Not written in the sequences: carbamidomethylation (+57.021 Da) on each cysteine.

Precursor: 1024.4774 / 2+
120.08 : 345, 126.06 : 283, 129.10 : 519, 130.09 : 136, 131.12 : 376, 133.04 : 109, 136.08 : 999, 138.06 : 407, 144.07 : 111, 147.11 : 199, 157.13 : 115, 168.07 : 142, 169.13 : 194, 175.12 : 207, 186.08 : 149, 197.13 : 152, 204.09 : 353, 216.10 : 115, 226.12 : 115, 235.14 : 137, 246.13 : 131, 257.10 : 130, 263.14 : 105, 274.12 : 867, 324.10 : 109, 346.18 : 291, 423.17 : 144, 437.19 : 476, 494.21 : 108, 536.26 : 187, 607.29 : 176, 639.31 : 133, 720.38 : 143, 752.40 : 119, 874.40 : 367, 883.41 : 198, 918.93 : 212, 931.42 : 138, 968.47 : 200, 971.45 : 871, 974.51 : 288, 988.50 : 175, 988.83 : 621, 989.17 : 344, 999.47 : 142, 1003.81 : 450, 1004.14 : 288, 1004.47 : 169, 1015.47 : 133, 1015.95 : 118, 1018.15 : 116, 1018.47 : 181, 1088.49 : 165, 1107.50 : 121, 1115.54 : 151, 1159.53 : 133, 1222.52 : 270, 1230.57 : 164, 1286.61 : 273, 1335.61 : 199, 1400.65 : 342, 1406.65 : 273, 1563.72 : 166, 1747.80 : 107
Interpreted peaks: 175.12 y1 +R, 639.31 y5, 752.40 y6 +L, 968.47 y8 +SE, 1115.54 y9 +F, 1286.61 y11 +GN, 1400.65 y12 +N, 1563.72 y13 +Y, 1747.80 y15 +PS, 874.40 y15++, 931.42 y16++ +N, 1015.47 precursor-H2O++, 120.08 immonium F, 136.08 immonium Y
Best match: VSNPSYNGNFSELSTEFR (confidence 0.99)
Mods: none
Elemental formula: C89H130N24O32
Precursor error: +5.8 ppm
Matched intensity: 23%
Bonds covered: 10 of 17
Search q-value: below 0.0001
Observed mass: 2046.940 Da
Residues the ladder does not order: V1-S2, P4-S5, G8-N9, S11-E12, S14-F17

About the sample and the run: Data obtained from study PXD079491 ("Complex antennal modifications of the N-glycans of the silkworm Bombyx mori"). In terms of species, the sample is from Bombyx mori. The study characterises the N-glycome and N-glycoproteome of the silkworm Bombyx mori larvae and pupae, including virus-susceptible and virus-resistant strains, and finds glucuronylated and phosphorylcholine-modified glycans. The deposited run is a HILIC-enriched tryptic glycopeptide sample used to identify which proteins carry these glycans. Sample conditions: extract: HILIC glycopeptide enrichment, trypsin in-solution digest. Enzyme: trypsin. The instrument was Q Exactive HF, and the fragmentation method was HCD.